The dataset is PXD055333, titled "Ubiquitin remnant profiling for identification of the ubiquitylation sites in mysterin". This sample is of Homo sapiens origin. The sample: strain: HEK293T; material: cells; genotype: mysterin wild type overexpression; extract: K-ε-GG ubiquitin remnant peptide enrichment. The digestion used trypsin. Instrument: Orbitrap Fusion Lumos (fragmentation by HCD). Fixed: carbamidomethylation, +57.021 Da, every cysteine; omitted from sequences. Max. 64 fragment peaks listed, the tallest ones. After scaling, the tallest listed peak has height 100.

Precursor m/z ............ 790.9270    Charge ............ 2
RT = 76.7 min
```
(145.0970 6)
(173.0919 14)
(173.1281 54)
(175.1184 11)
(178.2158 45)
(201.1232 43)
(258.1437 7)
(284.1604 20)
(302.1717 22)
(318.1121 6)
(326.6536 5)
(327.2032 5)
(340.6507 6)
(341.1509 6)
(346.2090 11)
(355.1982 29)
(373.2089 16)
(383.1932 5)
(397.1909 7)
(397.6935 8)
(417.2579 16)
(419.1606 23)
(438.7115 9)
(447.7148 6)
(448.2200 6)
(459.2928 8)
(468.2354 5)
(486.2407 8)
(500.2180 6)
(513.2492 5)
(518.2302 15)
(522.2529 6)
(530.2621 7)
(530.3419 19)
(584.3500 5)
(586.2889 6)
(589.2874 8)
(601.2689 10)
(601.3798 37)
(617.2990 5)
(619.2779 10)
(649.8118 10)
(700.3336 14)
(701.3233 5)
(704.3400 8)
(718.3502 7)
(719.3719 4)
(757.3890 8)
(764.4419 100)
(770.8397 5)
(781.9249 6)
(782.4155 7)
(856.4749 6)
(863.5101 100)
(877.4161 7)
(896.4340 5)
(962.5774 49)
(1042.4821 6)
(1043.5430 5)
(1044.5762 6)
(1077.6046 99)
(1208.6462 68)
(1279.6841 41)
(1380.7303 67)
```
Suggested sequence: TVTAMDVVYALK(+114.04)R
Confidence in the match: high
Alternative assignments: none found
Theoretical neutral mass: 1579.8392 Da
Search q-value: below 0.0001
Organism: Homo sapiens
Precursor neutral mass: 1579.839 Da
Order not shown by the fragments: T1-V2
Fragment assignments:
145.0970  internal-TA-CO
173.0919  internal-TA
173.1281  a2
175.1184  y1
201.1232  b2
284.1604  b3-H2O
302.1717  b3
318.1121  internal-AMD
355.1982  b4-H2O
373.2089  b4
417.2579  y2
419.1606  internal-TAMD
486.2407  b5-H2O
530.3419  y3
584.3500  y4-NH3
601.2689  b6-H2O
601.3798  y4
619.2779  b6
700.3336  b7-H2O
718.3502  b7
764.4419  y5
781.9249  parent-H2O(2+)
782.4155  parent-NH3(2+)
863.5101  y6
962.5774  y7
1077.6046  y8
1208.6462  y9
1279.6841  y10
1380.7303  y11